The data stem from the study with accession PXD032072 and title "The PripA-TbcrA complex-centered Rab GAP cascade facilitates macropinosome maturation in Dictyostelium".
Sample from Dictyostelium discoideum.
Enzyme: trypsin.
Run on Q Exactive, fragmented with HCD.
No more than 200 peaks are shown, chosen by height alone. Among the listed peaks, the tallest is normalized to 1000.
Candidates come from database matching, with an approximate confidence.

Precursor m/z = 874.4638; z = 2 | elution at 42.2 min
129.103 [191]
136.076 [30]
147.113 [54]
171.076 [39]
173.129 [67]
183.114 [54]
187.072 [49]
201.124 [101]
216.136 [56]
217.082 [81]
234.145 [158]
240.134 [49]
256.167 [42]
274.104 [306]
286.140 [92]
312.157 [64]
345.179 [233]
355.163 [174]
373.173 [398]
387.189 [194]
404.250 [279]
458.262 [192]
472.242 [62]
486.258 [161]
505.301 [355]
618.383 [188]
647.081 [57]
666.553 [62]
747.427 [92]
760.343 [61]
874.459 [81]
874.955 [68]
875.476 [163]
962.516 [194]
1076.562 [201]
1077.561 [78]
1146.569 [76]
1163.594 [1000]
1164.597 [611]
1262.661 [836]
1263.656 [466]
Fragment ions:
y1 +K: 147.113
y2 +S: 234.145
y4 +GL: 404.250
y5 +T: 505.301
y6 +L: 618.383
y7 +E: 747.427
y9 +SQ: 962.516
y10 +N: 1076.562
y11 +S: 1163.594
y12 +V: 1262.661
b2 +IS: 201.124
b4 +EG: 387.189
b5 +V: 486.258
y1-18: 129.103
y2-18: 216.136
y11-17: 1146.569
b2-18: 183.114
b3-18: 312.157
a2: 173.129
a5: 458.262
parent^2: 874.459
internal EG: 187.072
internal SE: 217.082
internal GVV: 256.167
internal SEG: 274.104
internal EGV: 286.140
internal SEGV: 373.173
internal QELT: 472.242
parent^2 13C: 874.955
y10 13C: 1077.561
y11 13C: 1164.597
y12 13C: 1263.656
Call: ISEGVVSNSQELTGLSK
How sure: 99%
Mods: none; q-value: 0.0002; Protein: V-type proton ATPase subunit D (atp6v1d, Q86A77); Precursor neutral mass: 1746.913 Da